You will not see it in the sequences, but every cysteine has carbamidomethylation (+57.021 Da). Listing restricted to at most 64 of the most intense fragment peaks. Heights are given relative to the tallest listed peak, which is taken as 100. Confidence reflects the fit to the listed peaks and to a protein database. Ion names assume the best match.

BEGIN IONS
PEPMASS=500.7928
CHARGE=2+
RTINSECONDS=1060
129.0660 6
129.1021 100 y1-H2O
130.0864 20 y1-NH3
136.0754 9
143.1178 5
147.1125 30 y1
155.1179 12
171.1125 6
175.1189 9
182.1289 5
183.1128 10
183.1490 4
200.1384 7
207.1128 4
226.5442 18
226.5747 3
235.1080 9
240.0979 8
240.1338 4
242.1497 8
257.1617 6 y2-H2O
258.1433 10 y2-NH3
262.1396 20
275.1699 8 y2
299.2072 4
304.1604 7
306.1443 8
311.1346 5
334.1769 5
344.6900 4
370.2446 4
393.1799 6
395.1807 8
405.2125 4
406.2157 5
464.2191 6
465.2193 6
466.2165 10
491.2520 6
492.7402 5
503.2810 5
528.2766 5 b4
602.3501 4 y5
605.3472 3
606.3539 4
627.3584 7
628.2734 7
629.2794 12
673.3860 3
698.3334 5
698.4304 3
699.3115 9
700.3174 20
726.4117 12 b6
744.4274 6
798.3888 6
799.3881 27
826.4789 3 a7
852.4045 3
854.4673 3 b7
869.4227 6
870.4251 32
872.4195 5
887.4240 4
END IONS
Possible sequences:
* RLEEVVQK, probability 85%
* another sequence or form, probability 15%
Modifications: none | Molecular formula: C43H77N13O14 | Monoisotopic mass: 999.5713 Da | Precursor error: -0.2 ppm | Backbone bonds with an ion: 4 of 7 | Order not shown by the fragments: R1-E3

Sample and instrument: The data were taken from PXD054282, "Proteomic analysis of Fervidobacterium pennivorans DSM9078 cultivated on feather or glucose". Sample source (organism): Fervidobacterium pennivorans DSM 9078. The sample: strain: DSM 9078; genome: CP003260. Proteolytic enzyme: trypsin. Data acquired on Orbitrap Exploris 480.